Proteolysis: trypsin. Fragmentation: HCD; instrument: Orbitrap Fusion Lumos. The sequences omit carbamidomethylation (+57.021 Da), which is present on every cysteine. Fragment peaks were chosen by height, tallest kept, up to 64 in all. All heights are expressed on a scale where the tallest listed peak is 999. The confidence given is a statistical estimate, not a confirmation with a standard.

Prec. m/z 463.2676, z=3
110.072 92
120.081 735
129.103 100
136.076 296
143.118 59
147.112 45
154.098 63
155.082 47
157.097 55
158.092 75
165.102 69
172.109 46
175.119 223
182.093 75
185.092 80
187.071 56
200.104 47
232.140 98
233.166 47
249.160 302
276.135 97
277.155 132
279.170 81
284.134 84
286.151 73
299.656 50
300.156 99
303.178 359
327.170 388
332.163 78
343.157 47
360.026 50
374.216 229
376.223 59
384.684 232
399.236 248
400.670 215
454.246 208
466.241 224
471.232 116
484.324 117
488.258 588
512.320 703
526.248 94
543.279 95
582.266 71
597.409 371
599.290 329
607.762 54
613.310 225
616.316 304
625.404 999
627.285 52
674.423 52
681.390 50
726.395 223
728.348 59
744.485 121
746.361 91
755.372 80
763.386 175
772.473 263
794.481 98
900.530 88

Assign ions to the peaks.
  175.119 y1 +R
  232.140 y2 +G
  303.178 y3 +A
  374.216 y4 +A
  488.258 y5 +N
  616.316 y6 +Q
  763.386 y7 +F
  399.236 b3 +RLE
  512.320 b4 +L
  625.404 b5 +I
  772.473 b6 +F
  900.530 b7 +Q
  158.092 y1-NH3
  286.151 y3-NH3
  471.232 y5-NH3
  599.290 y6-NH3
  746.361 y7-NH3
  484.324 a4
  597.409 a5
  200.104 int. AAG
  276.135 int. FQ
  120.081 F immonium

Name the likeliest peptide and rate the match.
RLELIFQNAAGR
P(correct): 99%
Lower-ranked matches: -